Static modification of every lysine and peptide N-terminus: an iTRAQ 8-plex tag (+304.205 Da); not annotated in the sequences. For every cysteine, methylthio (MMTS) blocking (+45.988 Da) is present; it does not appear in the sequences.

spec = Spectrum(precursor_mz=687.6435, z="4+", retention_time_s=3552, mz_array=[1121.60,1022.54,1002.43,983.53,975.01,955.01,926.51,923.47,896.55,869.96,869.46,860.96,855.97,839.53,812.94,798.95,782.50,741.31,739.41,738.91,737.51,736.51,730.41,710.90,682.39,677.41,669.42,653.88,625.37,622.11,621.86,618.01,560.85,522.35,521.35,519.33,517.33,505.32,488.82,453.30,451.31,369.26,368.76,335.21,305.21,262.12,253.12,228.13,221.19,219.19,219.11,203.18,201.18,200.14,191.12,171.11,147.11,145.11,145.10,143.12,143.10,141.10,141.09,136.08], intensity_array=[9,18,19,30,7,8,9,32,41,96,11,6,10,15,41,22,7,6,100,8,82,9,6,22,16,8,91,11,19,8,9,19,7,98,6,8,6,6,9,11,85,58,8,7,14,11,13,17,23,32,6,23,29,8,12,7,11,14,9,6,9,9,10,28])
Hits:
1. KPAAGSEGGGGFNLGGLFAK: 0.99
Elemental formula: C103[13C]21H199N32[15N]3O34
Calculated monoisotopic mass: 2746.5534 Da
Precursor error: -3.1 ppm
Matched intensity: 70%
Backbone bonds with an ion: 18 of 19
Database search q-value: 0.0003
Peak identities: 143.12 (int. LG-CO), 171.11 (int. LG), 191.12 (int. FA-CO), 200.14 (int. NL-CO), 219.11 (int. FA), 228.13 (int. NL), 262.12 (int. FN), 305.21 (tag ion), 335.21 (y3++), 369.26 (b1++), 451.31 (y1), 453.30 (b3++), 488.82 (b4++), 505.32 (y7++), 517.33 (b5++), 522.35 (y2), 560.85 (b6++), 625.37 (b7++), 653.88 (b8++), 669.42 (y3), 682.39 (b9++), 710.90 (b10++), 730.41 (b11-H2O++), 737.51 (b1), 739.41 (b11++), 782.50 (y4), 812.94 (b12++), 839.53 (y5), 860.96 (b13-H2O++), 869.96 (b13++), 896.55 (y6), 926.51 (b14++), 955.01 (b15++), 975.01 (b16-NH3++), 983.53 (b16++)

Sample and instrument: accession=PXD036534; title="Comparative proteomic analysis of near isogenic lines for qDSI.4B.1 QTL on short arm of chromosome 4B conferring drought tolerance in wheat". The material is from Triticum aestivum. The sample: strain: near-isogenic line pair qDSI.4B.1-8; material: flag leaf; time: 7 days after anthesis; fraction: 8. Digestion: trypsin. The experiment used Q Exactive HF as its mass spectrometer.